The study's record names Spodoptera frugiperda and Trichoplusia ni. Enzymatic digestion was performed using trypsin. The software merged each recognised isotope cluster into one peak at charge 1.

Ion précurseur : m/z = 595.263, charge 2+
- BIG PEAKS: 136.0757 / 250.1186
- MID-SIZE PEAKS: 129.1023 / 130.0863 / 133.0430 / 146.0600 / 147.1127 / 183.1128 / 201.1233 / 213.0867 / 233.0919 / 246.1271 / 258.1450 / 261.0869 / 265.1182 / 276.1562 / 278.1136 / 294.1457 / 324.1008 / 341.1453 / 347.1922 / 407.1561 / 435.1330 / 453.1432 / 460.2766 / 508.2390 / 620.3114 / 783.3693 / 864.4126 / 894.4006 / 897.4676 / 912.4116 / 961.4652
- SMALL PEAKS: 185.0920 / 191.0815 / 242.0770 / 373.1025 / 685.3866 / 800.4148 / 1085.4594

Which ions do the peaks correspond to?
147.1127 y1
276.1562 y2
347.1922 y3
460.2766 y4
620.3114 y5
783.3693 y6
912.4116 y7
278.1136 b2
407.1561 b3
129.1023 y1-18
130.0863 y1-17
258.1450 y2-18
894.4006 y7-18
261.0869 b2-17
250.1186 a2
324.1008 int(YC(+57.02))
435.1330 int(EYC(+57.02)-18)
453.1432 int(EYC(+57.02))
133.0430 imm C(cam)
136.0757 imm Y

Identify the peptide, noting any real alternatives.
NYEYC(+57.02)IAEK
P(correct): 0.99
Next best: none found